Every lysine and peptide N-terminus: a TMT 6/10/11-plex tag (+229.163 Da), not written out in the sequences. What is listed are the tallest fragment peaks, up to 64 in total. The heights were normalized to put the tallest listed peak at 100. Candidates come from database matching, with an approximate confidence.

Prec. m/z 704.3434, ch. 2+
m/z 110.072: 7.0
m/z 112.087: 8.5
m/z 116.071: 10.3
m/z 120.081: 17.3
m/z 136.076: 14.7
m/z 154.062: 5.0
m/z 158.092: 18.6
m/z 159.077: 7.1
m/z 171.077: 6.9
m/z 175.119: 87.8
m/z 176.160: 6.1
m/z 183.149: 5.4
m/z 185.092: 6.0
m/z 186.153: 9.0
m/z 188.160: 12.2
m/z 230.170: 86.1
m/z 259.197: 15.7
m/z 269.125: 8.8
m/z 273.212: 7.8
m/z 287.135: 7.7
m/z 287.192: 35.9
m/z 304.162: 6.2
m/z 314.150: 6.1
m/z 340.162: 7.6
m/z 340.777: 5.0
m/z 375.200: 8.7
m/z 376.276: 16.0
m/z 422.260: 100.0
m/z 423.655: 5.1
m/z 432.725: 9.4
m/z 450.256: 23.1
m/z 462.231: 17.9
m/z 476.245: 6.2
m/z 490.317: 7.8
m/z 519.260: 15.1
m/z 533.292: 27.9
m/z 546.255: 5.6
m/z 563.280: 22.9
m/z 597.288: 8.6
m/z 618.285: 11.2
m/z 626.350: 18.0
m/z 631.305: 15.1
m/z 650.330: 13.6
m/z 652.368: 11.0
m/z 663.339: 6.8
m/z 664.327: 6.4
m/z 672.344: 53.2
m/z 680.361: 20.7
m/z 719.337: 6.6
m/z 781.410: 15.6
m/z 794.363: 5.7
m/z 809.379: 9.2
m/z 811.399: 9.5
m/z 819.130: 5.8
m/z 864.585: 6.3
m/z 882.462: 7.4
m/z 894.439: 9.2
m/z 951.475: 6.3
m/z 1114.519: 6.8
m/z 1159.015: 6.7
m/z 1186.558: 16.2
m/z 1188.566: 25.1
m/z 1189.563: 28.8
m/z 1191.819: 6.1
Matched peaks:
y1 175.119
y2 304.162
y3 375.200
y4 462.231
y5 563.280
y6 664.327
y7 811.399
b1 287.192
b2 450.256
b3 597.288
y1-NH3 158.092
y2-NH3 287.135
y5-NH3 546.255
y7-NH3 794.363
y8-CH4SO 894.439
b3-CH4SO 533.292
b4-CH4SO 680.361
b5-CH4SO 781.410
b6-CH4SO 882.462
a1 259.197
a2 422.260
precursor-CH4SO 2+ 672.344
int. SA 159.077
Imm-R-NH3 112.087
Imm-F 120.081
Imm-Y 136.076
tag ion 230.170
Suggested sequence: GYM[Oxidation]FTTSAER (high, 99%)
Modifications: oxidation on M3 | Formula: C58[13C]4H95N14[15N]O20S | Precursor mass error: +1.4 ppm | Bonds covered: 9 of 9 | Observed mass: 1406.672 Da | Order not fixed by the main ion series: none

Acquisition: organism=Lathyrus oleraceus subsp. oleraceus. The sample: material: seed protein isolate. Digestion: trypsin. Acquisition: HCD on Q Exactive.